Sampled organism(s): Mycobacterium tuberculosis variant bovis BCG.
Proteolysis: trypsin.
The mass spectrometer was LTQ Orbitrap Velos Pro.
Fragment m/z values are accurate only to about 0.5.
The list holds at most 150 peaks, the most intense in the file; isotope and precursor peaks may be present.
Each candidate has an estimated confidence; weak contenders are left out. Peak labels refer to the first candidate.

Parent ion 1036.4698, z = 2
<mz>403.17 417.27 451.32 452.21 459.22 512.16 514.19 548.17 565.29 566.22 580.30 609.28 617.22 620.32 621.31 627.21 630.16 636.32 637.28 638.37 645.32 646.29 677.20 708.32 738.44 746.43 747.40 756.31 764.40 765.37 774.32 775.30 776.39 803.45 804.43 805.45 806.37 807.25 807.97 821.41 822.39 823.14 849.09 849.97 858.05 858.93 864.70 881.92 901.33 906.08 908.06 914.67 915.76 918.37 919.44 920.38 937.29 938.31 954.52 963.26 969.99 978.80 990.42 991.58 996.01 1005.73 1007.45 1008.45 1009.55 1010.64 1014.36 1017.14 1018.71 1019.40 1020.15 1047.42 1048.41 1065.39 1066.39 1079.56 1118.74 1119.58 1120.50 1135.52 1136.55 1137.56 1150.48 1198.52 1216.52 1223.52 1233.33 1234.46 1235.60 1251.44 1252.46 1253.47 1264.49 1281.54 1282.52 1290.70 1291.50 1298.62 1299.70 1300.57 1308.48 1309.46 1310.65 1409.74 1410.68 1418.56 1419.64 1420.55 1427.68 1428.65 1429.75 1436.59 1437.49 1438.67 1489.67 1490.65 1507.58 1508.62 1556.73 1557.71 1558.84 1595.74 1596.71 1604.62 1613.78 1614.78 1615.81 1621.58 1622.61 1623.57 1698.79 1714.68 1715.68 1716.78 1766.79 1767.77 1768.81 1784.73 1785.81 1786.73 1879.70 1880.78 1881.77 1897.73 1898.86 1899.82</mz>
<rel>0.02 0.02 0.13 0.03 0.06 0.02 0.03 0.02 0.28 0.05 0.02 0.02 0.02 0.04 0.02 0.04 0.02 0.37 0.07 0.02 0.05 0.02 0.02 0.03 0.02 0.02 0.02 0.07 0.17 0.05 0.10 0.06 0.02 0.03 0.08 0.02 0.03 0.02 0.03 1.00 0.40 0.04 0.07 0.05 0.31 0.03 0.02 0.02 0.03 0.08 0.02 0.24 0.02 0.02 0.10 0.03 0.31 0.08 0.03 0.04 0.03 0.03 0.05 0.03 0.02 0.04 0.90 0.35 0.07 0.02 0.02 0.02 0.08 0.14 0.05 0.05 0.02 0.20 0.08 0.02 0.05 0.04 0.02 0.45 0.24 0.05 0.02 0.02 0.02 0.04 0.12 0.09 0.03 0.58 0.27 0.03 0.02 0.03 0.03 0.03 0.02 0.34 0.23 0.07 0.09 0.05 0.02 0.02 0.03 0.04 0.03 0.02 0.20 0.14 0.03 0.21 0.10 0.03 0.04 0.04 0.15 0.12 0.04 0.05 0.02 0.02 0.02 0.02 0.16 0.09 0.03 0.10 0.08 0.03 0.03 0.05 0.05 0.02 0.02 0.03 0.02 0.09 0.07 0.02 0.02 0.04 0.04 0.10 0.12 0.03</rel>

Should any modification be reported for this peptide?
None to report.

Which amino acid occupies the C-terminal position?
It is arginine (R).

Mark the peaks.
451.32	y3 +YIR
565.29	y4 +N
636.32	y5 +A
764.40	y6 +Q
821.41	y7 +G
1007.45	y8 +W
1135.52	y9 +Q
1298.62	y10 +Y
1427.68	y11 +E
1556.73	y12 +E
1613.78	y13 +G
1714.68	y14 +T
858.05	y14(2+)
914.67	y15(2+) +I
459.22	b4
645.32	b6 +GE
774.32	b7 +E
937.29	b8 +Y
1065.39	b9 +Q
1251.44	b10 +W
1308.48	b11 +G
1436.59	b12 +Q
1507.58	b13 +A
1621.58	b14 +N
1784.73	b15 +Y
1897.73	b16 +I
747.40	y6-NH3
803.45	y7-H2O
804.43	y7-NH3
990.42	y8-NH3
1281.54	y10-NH3
1410.68	y11-NH3
1595.74	y13-H2O
627.21	b6-H2O
756.31	b7-H2O
919.44	b8-H2O
1047.42	b9-H2O
1418.56	b12-H2O
1489.67	b13-H2O
1767.77	b15-NH3
1879.70	b16-H2O
1880.78	b16-NH3
1223.52	a10
452.21	y3 iso1
566.22	y4 iso1
637.28	y5 iso1
646.29	b6 iso1
765.37	y6 iso1
775.30	b7 iso1
805.45	y7-NH3 iso1
822.39	y7 iso1
920.38	b8-H2O iso1
938.31	b8 iso1
991.58	y8-NH3 iso1
1008.45	y8 iso1
1066.39	b9 iso1
1136.55	y9 iso1
1252.46	b10 iso1
1282.52	y10-NH3 iso1
1299.70	y10 iso1
1309.46	b11 iso1
1428.65	y11 iso1
1437.49	b12 iso1
1508.62	b13 iso1
1614.78	y13 iso1
1622.61	b14 iso1
1715.68	y14 iso1
1768.81	b15-NH3 iso1
1785.81	b15 iso1
1881.77	b16-NH3 iso1
1898.86	b16 iso1

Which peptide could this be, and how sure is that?
DEITGEEYQWGQANYIR - 99%

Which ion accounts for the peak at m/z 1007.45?
The m/z 1007.45 peak is y8, meaning the last 8 residues (WGQANYIR), charge 1+.

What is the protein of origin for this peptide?
Alpha-1,4-glucan:maltose-1-phosphate maltosyltransferase (glgE, P9WQ17), residues 657 to 673.

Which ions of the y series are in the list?
y3, y4, y5, y6, y7, y8, y9, y10, y11, y12, y13, y14 and y15.